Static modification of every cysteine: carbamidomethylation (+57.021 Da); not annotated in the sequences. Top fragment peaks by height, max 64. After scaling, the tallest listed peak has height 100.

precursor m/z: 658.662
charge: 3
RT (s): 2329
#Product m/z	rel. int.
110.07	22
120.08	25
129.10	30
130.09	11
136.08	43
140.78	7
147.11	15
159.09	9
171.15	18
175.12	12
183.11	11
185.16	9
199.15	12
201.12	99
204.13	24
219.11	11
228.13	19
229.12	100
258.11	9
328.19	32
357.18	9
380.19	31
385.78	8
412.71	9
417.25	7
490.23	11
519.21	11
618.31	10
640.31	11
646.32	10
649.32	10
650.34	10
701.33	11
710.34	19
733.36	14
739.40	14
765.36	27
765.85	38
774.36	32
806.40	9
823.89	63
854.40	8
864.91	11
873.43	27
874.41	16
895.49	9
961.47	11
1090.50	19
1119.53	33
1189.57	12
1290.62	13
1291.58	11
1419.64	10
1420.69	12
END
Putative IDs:
1) DLVVQETVEDIDKNGDGK, confident
Molecular formula: C82H136N22O34
Share of listed intensity explained: 66%
Bond coverage: 13 of 17
Observed mass: 1972.964 Da
Order not fixed by the main ion series: D1-L2, D10-I11, N14-D16
Fragment ions: y1-H2O at 129.10, y1-NH3 at 130.09, y1 at 147.11, VV-CO internal at 171.15, VV internal at 199.15, a2 at 201.12, y2 at 204.13, VQ internal at 228.13, b2 at 229.12, QE internal at 258.11, b3 at 328.19, VQE internal at 357.18, y5 at 490.23, y6 at 618.31, y13-H2O++ at 701.33, y13++ at 710.34, y7 at 733.36, y14-H2O++ at 765.36, y14-NH3++ at 765.85, y14++ at 774.36, y15++ at 823.89, y16-NH3++ at 864.91, y16++ at 873.43, y9 at 961.47, y10 at 1090.50, y11 at 1189.57, y12 at 1290.62, y13 at 1419.64

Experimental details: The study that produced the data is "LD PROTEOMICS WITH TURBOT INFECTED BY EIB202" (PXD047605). Sampled organism(s): Scophthalmus maximus. The sample: material: liver lipid droplets; time: 48 hours post-injection; treatment: PBS injection (control). The digest was prepared with trypsin. Data were collected with HCD fragmentation on Q Exactive HF.